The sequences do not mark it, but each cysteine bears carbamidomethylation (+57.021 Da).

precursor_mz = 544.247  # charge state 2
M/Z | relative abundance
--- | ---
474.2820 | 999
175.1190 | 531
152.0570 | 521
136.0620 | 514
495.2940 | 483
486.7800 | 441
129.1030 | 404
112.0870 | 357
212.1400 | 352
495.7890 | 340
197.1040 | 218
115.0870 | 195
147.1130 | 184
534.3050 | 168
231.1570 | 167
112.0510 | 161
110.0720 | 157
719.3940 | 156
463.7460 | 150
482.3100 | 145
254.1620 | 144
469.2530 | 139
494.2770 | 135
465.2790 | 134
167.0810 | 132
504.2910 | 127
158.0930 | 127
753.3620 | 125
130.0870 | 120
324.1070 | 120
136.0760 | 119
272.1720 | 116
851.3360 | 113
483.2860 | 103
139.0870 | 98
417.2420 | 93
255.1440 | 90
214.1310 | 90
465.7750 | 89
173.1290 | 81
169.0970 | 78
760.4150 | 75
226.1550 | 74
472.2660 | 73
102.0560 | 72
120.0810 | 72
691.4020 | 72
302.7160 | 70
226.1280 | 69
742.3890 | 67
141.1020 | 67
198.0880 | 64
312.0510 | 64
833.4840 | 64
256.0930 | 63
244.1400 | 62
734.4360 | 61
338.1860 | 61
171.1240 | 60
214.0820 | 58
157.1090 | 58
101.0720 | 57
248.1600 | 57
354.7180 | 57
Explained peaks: no assignments
First choice: not identified

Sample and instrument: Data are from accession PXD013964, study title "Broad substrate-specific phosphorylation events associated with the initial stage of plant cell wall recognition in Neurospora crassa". Sample from Neurospora crassa. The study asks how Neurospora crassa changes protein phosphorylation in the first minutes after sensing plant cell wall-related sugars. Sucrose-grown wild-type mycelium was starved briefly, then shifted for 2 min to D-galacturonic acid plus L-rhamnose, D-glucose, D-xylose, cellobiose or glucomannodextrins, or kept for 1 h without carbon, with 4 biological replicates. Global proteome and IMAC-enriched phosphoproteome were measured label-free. Sample conditions: strain: FGSC 2489; genotype: wild type; medium: Vogel's salts, pre-grown on 2% sucrose; treatment: D-galacturonic acid + L-rhamnose; dose: 1 mM each; time: 2 minute; extract: IMAC phosphopeptide enrichment. Protease used: trypsin. Acquired on Q Exactive.